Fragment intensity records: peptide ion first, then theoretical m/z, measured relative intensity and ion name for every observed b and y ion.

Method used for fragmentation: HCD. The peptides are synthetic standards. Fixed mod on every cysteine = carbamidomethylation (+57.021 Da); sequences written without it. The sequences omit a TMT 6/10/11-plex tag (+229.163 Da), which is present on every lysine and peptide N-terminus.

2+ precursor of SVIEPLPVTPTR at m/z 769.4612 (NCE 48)
175.119 38 y1
276.167 2 y2
317.202 100 b1
373.219 22 y3
416.271 77 b2
474.267 6 y4
529.355 34 b3
573.336 2 y5
658.397 47 b4
670.388 10 y6
755.450 10 b5
783.472 1 y7
868.534 9 b6
880.525 18 y8
1009.568 2 y9
1122.652 2 y10
1221.720 1 y11

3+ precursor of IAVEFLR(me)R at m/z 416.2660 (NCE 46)
173.121 1 y2^2+
175.119 78 y1
229.664 2 y3^2+
303.198 8 y4^2+
343.254 90 b1
345.236 2 y2
414.291 100 b2
417.253 2 y6^2+
452.772 5 y7^2+
513.360 24 b3
605.388 1 y4
642.402 13 b4
789.471 1 b5

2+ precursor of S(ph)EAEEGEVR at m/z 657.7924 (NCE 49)
175.119 100 y1
274.187 84 y2
397.169 7 b1
460.251 29 y4
526.211 4 b2
589.294 16 y5
597.248 6 b3
718.337 4 y6
726.291 5 b4
789.374 15 y7
912.355 2 b6
918.416 3 y8

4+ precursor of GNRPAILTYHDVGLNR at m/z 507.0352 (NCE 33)
175.119 11 y1
279.172 13 b3^2+
279.672 2 y5^2+
289.162 2 y2
405.714 20 y7^2+
419.758 4 b6^2+
451.593 17 b10^3+
459.267 50 y4
476.301 9 b7^2+
489.935 100 b11^3+
490.268 67 y13^3+
522.958 9 b12^3+
526.824 52 b8^2+
541.965 9 b13^3+
542.302 7 y14^3+
558.336 43 y5
608.356 85 b9^2+
650.854 2 y11^2+
673.363 43 y6
676.885 2 b10^2+
734.399 4 b11^2+
734.899 4 y13^2+
810.422 4 y7
1052.641 2 b8

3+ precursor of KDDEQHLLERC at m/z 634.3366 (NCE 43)
179.048 41 y1
294.218 9 b1^2+
335.150 33 y2
351.731 46 b2^2+
409.245 100 b3^2+
414.213 3 y6^2+
464.192 10 y3
473.766 32 b4^2+
537.795 76 b5^2+
577.276 31 y4
587.428 6 b1
606.325 45 b6^2+
662.867 6 b7^2+
690.360 30 y5
702.455 6 b2
719.409 2 b8^2+
817.482 12 b3
827.419 15 y6
946.525 7 b4
955.478 7 y7
1074.583 11 b5
1084.520 14 y8
1199.547 9 y9
1314.574 4 y10

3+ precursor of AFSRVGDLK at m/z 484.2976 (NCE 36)
245.184 2 y2^2+
301.207 13 b1
346.208 20 b4^2+
376.276 48 y1
424.253 3 b6^2+
448.276 18 b2
481.766 100 b7^2+
489.360 81 y2
502.309 2 y7^2+
535.308 11 b3
538.309 3 b8^2+
575.843 13 y8^2+
604.387 13 y3
661.408 41 y4
760.477 17 y5
962.526 4 b7

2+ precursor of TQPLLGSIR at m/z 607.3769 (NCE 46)
175.119 62 y1
288.203 9 y2
331.218 39 b1
375.235 3 y3
432.257 11 y4
459.276 100 b2
545.341 8 y5
556.329 9 b3
658.425 4 y6
669.413 29 b4
755.477 23 y7
782.497 7 b5
839.519 7 b6
883.536 5 y8
926.551 2 b7

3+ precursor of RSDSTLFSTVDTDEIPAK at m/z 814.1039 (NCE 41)
272.686 8 y3^2+
294.669 11 b3^2+
338.185 2 b4^2+
376.276 49 y1
386.271 3 b1
388.709 8 b5^2+
445.251 16 b6^2+
447.313 29 y2
473.303 1 b2
518.785 18 b7^2+
544.366 100 y3
562.301 13 b8^2+
588.330 12 b3
612.825 7 b9^2+
657.450 7 y4
662.359 2 b10^2+
675.362 1 b4
719.872 14 b11^2+
776.410 5 b5
786.492 2 y5
827.910 8 b13^2+
889.494 8 b6
892.431 1 b14^2+
901.519 1 y6
1002.567 1 y7
1036.562 3 b7
1117.594 1 y8
1123.594 2 b8
1224.642 1 b9
1438.738 2 b11
1654.812 1 b13

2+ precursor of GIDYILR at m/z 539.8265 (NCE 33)
175.119 89 y1
288.203 5 y2
400.276 6 b2
515.303 100 b3
564.350 90 y4
678.366 48 b4
679.377 17 y5
791.450 59 b5
792.461 23 y6
904.534 29 b6

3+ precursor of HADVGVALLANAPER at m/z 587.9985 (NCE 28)
175.119 4 y1
277.150 3 b3^2+
326.684 3 b4^2+
355.195 30 b5^2+
385.711 1 y7^2+
401.214 13 y3
404.729 44 b6^2+
438.266 1 b2
440.248 100 b7^2+
472.251 9 y4
496.790 24 b8^2+
553.332 5 b9^2+
586.294 30 y5
588.851 5 b10^2+
652.362 3 b4
657.331 54 y6
681.391 6 b12^2+
709.383 21 b5
770.416 34 y7
808.451 10 b6
879.489 23 b7
883.500 13 y8
954.537 9 y9
992.573 9 b8